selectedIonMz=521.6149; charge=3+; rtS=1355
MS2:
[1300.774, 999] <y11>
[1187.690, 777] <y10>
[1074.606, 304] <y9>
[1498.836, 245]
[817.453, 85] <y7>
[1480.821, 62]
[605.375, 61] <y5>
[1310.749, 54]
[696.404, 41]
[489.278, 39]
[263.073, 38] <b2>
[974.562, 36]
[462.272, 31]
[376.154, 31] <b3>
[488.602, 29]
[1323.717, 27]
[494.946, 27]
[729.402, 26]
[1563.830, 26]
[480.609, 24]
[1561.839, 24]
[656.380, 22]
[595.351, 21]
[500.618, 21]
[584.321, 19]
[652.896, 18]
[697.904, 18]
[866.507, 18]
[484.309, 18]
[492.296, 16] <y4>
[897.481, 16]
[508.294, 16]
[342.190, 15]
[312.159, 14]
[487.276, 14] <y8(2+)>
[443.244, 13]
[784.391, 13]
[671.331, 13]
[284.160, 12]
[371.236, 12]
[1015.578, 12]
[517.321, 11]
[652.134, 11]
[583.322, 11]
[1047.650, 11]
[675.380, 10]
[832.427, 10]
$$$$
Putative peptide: DM[Oxidation]IITRPDIGFLR
Confidence in the match: 99%
Elemental formula: C69H115N19O20S
Error: -3.7 ppm
Matched intensity: 69%
Measured neutral mass: 1561.823 Da

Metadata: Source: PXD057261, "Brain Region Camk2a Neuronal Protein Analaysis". The sample under study is from Mus musculus. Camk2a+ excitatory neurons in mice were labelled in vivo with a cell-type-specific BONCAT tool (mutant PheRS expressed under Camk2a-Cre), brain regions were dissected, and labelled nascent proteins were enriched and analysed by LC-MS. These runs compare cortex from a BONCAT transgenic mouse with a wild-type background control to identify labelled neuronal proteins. Sample details: extract: BONCAT-labelled protein enrichment (DBCO beads). Proteins were subjected to digestion with trypsin. For these measurements the instrument was timsTOF Pro.